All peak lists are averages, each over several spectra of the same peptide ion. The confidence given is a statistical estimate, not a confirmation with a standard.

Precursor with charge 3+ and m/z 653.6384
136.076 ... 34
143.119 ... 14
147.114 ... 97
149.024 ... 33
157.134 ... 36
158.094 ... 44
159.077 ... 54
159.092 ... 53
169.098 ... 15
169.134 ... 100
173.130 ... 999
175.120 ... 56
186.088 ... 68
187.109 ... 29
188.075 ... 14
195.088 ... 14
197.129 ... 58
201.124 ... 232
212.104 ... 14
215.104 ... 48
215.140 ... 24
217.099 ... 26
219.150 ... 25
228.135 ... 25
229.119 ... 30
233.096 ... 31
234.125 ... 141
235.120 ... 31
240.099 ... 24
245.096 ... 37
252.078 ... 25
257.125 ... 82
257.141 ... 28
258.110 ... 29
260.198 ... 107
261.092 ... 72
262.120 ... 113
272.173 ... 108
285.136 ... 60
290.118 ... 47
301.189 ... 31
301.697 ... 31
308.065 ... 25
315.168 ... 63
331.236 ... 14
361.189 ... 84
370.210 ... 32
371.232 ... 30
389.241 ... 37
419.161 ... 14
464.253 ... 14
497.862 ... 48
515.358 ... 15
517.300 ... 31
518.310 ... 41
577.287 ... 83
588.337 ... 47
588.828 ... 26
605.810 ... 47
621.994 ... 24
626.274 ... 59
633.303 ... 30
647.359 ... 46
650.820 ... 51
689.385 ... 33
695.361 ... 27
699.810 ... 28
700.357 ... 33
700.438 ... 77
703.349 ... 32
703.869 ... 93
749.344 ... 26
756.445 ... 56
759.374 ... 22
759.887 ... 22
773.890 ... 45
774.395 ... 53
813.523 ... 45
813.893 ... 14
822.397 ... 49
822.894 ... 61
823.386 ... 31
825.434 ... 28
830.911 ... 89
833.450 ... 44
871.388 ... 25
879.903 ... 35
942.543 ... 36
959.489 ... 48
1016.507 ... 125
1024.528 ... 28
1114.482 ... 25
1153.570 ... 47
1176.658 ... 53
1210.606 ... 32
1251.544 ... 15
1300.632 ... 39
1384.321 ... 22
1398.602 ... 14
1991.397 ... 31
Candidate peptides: {"SLNFVFHGGS(+79.97)GSTAQEIK": "strong", "SLNFVFHGGSGS(+79.97)TAQEIK": "very weak"}
Formula: C83H128N23O30P
Bonds covered: 12 of 17
Organism: Escherichia coli
Stretches of unproven order: S1-L2, G8-S12
What each peak is for the first candidate: 147.114 y1 | 173.130 a2 | 195.088 int. HG | 201.124 b2 | 228.135 int. LN | 234.125 int. NF-CO | 240.099 int. QE-H2O | 257.141 int. FH-CO | 258.110 int. QE | 260.198 y2 | 262.120 int. NF | 285.136 int. FH | 315.168 b3 | 361.189 int. NFV | 371.232 y3-H2O | 389.241 y3 | 517.300 y4 | 577.287 y12-H3PO4++ | 588.337 y5 | 626.274 y12++ | 650.820 y13-H3PO4++ | 689.385 y6 | 699.810 y13++ | 700.357 y14-H3PO4++ | 749.344 y14++ | 773.890 y15-H3PO4++ | 774.395 y15-H3PO4++ isotope | 830.911 y16-H3PO4++ | 871.388 y16-NH3++ | 879.903 y16++ | 1016.507 y11-H3PO4 | 1114.482 y11 | 1153.570 y12-H3PO4 | 1251.544 y12 | 1300.632 y13-H3PO4 | 1398.602 y13

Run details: Taxonomy: Escherichia coli. Ions fragmented via HCD.